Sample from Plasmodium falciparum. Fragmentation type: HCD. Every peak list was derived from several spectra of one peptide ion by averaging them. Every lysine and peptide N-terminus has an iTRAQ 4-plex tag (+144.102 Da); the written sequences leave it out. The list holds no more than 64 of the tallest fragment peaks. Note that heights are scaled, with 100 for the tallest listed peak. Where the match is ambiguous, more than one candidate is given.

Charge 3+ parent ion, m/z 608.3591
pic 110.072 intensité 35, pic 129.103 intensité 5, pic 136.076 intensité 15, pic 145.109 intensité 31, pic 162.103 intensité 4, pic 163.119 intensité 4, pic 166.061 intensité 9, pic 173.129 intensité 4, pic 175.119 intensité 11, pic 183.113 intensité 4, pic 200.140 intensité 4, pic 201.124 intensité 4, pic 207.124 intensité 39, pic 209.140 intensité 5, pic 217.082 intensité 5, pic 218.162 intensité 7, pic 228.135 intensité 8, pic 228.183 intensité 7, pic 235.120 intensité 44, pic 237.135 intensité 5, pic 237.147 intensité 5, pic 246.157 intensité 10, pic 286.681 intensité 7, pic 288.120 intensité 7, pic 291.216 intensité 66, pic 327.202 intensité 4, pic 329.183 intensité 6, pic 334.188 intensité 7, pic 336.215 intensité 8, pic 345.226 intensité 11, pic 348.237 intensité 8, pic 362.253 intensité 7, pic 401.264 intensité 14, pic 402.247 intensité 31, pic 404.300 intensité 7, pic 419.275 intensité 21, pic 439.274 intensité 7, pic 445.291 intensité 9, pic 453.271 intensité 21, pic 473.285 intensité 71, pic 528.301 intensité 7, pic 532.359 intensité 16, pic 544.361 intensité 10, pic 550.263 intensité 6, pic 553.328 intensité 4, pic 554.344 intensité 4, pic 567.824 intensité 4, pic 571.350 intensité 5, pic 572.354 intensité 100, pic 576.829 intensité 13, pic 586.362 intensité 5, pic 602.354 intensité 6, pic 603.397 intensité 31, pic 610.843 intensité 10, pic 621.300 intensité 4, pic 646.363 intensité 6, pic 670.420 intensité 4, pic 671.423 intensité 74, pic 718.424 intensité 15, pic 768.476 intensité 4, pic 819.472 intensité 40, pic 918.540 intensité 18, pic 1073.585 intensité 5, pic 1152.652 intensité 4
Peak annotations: Imm-H 110.072, intact tag 145.109, internal-VT-CO 173.129, internal-VT-H2O 183.113, internal-VQ-CO 200.140, internal-VT 201.124, internal-PH-CO 207.124, internal-HV-CO 209.140, internal-TD 217.082, a1 218.162, internal-VQ 228.135, internal-PH 235.120, internal-HV 237.135, b1 246.157, internal-TDA 288.120, y1 291.216, internal-VQV 327.202, internal-VPH 334.188, b2 345.226, y2-H2O 401.264, y2-NH3 402.247, y2 419.275, a3 445.291, b7++ 453.271, b3 473.285, y8++ 528.301, y3 532.359, a4 544.361, internal-PHVTD 550.263, b9++ 553.328, b4-H2O 554.344, y9-H2O++ 567.824, b4 572.354, y9++ 576.829, prec-H2O+++ 602.354, y4 603.397, b10++ 610.843, internal-PHVTDA 621.300, b11++ 646.363, b5 671.423, y5 718.424, b6 768.476, y6 819.472, y7 918.540, y9 1152.652
ID: TVQVVPHVTDAIQK (almost certain, 99%)
Theoretical neutral mass: 1822.0556 Da; Matched intensity: 87%